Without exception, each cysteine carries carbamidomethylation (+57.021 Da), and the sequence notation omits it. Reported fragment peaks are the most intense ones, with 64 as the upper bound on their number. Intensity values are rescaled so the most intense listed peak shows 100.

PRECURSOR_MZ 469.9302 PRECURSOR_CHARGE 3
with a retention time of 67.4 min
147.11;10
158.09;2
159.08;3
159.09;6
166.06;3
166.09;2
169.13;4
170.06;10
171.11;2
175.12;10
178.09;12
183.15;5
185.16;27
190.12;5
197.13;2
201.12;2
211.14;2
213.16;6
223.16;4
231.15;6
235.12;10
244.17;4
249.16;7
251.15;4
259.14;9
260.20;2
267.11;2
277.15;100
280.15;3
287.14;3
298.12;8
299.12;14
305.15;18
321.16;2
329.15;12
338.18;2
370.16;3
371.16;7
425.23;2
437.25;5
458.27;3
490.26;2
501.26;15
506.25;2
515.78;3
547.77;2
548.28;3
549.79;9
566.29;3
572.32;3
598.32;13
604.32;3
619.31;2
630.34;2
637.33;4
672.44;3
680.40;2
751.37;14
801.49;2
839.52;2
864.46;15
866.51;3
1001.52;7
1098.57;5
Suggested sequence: IVPPHLNAEVYR
How sure: 99%
Modifications: none | Elemental formula: C65H102N18O17 | Theoretical neutral mass: 1406.7670 Da | Error: +1.2 ppm | Explained intensity: 31% | Backbone bonds with an ion: 10 of 11 | From protein: Methylosome protein 50 (A0A8R2AGF2) | Residues: 7-18 | Measured neutral mass: 1406.769 Da
Interpreted peaks: 158.09 = y1-NH3, 175.12 = y1, 185.16 = a2, 213.16 = b2, 321.16 = y2-NH3, 338.18 = y2, 437.25 = y3, 501.26 = y8++, 548.28 = y4-H2O, 549.79 = y9++, 566.29 = y4, 598.32 = y10++, 630.34 = internal PPHLNA, 637.33 = y5, 751.37 = y6, 864.46 = y7, 1001.52 = y8, 1098.57 = y9

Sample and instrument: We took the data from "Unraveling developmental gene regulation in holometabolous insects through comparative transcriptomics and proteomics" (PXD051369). Origin (species): Bombyx mori. Recorded for this sample: material: whole animal; time: egg, freshly laid (white); stage: egg. The digest was prepared with trypsin. Fragmentation was carried out by HCD, with Orbitrap Exploris 480 as the instrument.